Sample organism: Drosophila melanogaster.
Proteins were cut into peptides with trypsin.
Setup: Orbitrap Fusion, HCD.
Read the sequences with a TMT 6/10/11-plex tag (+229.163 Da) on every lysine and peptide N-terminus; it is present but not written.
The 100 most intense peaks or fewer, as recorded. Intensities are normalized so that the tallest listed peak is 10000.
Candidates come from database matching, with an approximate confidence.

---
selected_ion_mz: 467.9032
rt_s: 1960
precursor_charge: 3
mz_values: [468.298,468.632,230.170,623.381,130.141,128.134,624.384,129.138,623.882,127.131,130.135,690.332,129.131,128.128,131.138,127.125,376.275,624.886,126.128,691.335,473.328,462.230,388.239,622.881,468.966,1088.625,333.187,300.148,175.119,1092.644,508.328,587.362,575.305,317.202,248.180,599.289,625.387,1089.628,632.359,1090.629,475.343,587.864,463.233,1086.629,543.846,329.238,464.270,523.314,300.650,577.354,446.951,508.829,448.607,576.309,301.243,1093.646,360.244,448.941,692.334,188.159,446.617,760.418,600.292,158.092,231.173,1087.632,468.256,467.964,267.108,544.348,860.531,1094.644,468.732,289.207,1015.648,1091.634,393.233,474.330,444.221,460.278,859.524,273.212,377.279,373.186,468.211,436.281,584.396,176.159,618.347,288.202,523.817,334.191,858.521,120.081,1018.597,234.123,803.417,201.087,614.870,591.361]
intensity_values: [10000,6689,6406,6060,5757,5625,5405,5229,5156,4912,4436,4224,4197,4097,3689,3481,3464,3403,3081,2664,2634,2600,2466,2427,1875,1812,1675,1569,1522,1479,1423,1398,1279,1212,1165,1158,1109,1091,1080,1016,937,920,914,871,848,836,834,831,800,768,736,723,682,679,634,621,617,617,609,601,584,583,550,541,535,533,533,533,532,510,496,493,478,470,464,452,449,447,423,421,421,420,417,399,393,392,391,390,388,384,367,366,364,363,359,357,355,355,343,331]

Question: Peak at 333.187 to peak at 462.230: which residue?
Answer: Spacing 129.043 -> glutamate (E), residue mass 129.043.

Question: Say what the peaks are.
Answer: whole tag = 230.17, reporter = 130.14, reporter = 128.13, reporter = 129.14, reporter = 127.13, reporter = 130.14, b4+ = 690.33, reporter = 129.13, reporter = 128.13, reporter = 131.14, reporter = 127.13, reporter = 126.13, b4+ 13C = 691.34, y4+ = 462.23, y3+ = 333.19, y5++ = 300.15, y1+ = 175.12, b3+ = 575.31, y5+ = 599.29, y4+ 13C = 463.23, b1+ = 329.24, y5++ 13C = 300.65, b3+ 13C = 576.31, a1+ = 301.24, b4+ 13C2 = 692.33, y5+ 13C = 600.29, y1-NH3+ = 158.09, whole tag 13C = 231.17, y4-H2O+ = 444.22, b2+ = 460.28, y3+ 13C = 334.19, b5+ = 803.42

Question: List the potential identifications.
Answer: VMDDIHEGTR (confident)

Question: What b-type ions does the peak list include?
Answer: b1, b2, b3, b4 and b5.

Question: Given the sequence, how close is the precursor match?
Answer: The computed m/z is 467.9046; the error is therefore -3.1 ppm.

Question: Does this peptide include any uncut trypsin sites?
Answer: No missed cleavages.